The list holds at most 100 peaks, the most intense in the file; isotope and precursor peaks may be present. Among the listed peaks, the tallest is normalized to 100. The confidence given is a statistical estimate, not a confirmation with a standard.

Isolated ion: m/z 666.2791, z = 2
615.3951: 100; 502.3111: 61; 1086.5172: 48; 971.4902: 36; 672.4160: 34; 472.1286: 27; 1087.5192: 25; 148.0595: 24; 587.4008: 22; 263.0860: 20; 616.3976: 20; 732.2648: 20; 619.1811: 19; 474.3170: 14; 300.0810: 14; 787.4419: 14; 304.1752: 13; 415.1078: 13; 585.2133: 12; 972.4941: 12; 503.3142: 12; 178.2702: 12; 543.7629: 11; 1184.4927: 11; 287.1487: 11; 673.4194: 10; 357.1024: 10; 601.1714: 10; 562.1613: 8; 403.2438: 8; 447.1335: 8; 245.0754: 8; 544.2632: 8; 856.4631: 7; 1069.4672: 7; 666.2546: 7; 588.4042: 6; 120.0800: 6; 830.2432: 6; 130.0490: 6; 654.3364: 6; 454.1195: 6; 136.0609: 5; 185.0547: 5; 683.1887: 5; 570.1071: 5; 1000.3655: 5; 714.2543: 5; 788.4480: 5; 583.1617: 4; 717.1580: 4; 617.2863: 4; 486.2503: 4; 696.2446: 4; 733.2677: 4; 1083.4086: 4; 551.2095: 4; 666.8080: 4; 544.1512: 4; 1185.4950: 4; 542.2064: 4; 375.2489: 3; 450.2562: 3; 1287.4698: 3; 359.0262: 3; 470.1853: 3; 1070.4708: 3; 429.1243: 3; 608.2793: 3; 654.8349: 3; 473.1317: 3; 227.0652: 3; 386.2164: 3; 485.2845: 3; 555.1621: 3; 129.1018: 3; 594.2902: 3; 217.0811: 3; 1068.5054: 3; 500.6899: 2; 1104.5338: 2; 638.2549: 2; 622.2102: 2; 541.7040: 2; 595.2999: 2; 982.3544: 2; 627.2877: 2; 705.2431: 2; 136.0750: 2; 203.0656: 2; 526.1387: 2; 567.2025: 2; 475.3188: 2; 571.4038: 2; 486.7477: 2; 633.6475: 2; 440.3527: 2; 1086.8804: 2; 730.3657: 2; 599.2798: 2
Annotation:
148.0595 y1
263.0860 y2
717.1580 y6
830.2432 y7
304.1752 b2
403.2438 b3
502.3111 b4
615.3951 b5
672.4160 b6
787.4419 b7
1069.4672 b9
1184.4927 b10
130.0490 y1-H2O
245.0754 y2-H2O
447.1335 y4-H3PO4
562.1613 y5-H3PO4
619.1811 y6-H3PO4
732.2648 y7-H3PO4
287.1487 b2-NH3
386.2164 b3-NH3
485.2845 b4-NH3
856.4631 b8-H3PO4
971.4902 b9-H3PO4
486.2503 b9-H3PO4++
1086.5172 b10-H3PO4
543.7629 b10-H3PO4++
375.2489 a3
474.3170 a4
587.4008 a5
617.2863 prec-H3PO4++
120.0800 Imm-F
475.3188 a4 isotope
486.7477 b9-H3PO4++ isotope
503.3142 b4 isotope
544.2632 b10-H3PO4++ isotope
588.4042 a5 isotope
616.3976 b5 isotope
673.4194 b6 isotope
733.2677 y7-H3PO4 isotope
788.4480 b7 isotope
972.4941 b9-H3PO4 isotope
1070.4708 b9 isotope
1087.5192 b10-H3PO4 isotope
1185.4950 b10 isotope
What it could be: {"FRVVLGDS[Phospho]DDE": "fairly high"}
Mods: phosphorylation on S8
Elemental formula: C53H83N14O24P
Error: -0.4 ppm
Intensity explained: 72%
Cleavages seen: 8 of 10
Measured neutral mass: 1330.544 Da
Residues the ladder does not order: F1-R2, S8-D9

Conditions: Species listed for the study: Saccharomyces cerevisiae and Homo sapiens. Recorded for this sample: extract: phosphopeptides (Fe(III)-IMAC enrichment). Source instrument: Orbitrap Fusion Lumos.